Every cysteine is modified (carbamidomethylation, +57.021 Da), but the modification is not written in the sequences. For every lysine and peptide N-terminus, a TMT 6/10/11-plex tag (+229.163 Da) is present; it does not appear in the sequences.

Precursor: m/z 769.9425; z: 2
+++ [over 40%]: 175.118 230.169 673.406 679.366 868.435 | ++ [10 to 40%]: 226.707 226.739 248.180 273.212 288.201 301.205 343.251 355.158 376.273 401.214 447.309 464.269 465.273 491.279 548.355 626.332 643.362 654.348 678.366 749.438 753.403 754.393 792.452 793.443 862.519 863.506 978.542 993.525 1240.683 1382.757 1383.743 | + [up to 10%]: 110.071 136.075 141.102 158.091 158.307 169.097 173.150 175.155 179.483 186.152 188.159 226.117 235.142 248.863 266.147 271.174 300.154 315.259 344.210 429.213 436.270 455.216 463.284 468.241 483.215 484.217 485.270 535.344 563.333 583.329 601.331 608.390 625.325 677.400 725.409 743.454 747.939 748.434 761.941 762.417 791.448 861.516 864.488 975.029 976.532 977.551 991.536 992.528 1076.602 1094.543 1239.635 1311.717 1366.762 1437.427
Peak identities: 230.169 is tag ion, 678.366 is b4, 301.205 is b1, 376.273 is y1, 447.309 is y2, 464.269 is b2, 273.212 is a1, 548.355 is y3, 748.434 is y5, 136.075 is imm Y, 563.333 is b3, 791.448 is b5, 677.400 is y4, 436.270 is a2, 861.516 is y6, 992.528 is b7 M+1, 976.532 is y7, 991.536 is b7, 300.154 is internal-DIA, 535.344 is a3
Top candidate: AYVDIAETAK [99%]
PTMs: only the fixed ones
Formula: C64[13C]8H117N13[15N]2O21
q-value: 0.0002
Measured neutral mass: 1537.870 Da
Probably mixed in: GGFYVDPEAK (2+), giving 344.210 is b2, 491.279 is b3, 654.348 is b4, 673.406 is y4, 753.403 is b5, 868.435 is b6, 1094.543 is b8

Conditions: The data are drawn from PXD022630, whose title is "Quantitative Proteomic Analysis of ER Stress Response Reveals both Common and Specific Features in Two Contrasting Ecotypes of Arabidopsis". The sample under study is from Arabidopsis thaliana. The study compares the proteome response to endoplasmic reticulum stress, induced by tunicamycin, in seedlings of two Arabidopsis ecotypes (Col and Ler) differing in stress sensitivity, with a bzip28 bzip60 double mutant in the Col background as a further control. Untreated and treated seedlings were analysed in three biological replicates using TMT isobaric labelling, so each run holds a mix of conditions. Recorded for this sample: material: whole seedlings. Digestion enzyme: trypsin. Setup: Q Exactive, HCD.